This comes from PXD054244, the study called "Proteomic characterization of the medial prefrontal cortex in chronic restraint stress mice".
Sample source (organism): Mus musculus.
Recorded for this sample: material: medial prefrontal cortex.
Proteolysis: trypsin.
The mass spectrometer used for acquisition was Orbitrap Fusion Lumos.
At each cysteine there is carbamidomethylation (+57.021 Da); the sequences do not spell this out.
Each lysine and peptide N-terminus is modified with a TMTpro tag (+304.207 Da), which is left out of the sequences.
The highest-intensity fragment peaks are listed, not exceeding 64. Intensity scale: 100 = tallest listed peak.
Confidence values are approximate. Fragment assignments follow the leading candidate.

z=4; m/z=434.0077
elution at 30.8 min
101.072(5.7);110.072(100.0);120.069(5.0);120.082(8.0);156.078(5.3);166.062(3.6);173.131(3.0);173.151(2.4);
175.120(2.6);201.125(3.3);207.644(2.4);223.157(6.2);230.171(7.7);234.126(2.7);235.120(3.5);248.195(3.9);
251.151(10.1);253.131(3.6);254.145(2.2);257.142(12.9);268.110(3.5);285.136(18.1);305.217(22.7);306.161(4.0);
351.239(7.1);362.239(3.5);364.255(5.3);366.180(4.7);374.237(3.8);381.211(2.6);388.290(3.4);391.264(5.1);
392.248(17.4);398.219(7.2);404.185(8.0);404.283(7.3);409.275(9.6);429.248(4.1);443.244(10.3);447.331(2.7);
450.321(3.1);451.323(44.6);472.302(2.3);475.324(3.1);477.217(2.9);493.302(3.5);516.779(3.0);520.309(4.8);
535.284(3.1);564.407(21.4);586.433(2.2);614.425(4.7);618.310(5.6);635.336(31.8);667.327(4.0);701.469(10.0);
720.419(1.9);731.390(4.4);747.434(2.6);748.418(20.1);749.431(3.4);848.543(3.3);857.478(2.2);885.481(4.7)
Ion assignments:
110.07,imm H
451.32,y1+
635.34,b3+
305.22,intact tag
564.41,y2+
748.42,b4+
285.14,int. HF
392.25,b1+
257.14,int. HF-CO
443.24,b5++
251.15,int. LH
701.47,y3+
120.08,imm F
398.22,int. LHF
351.24,y3++
223.16,int. LH-CO
101.07,imm Q
618.31,b3-NH3+
364.26,a1+
520.31,b2+
885.48,b5+
366.18,int. DLH
731.39,b4-NH3+
493.30,y5++
848.54,y4+
535.28,int. LHFH
516.78,b6++
Sequence: SQDLHFHLK 0.99
Mods: only the fixed ones | Elemental formula: C67[13C]14H127N17[15N]4O20 | Calculated monoisotopic mass: 1731.9917 Da | Precursor mass error: +5.7 ppm | Bonds covered: 8 of 8 | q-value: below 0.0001 | Protein: Solute carrier family 15 member 2 (Slc15a2, Q9ES07) | Order taken from the database: none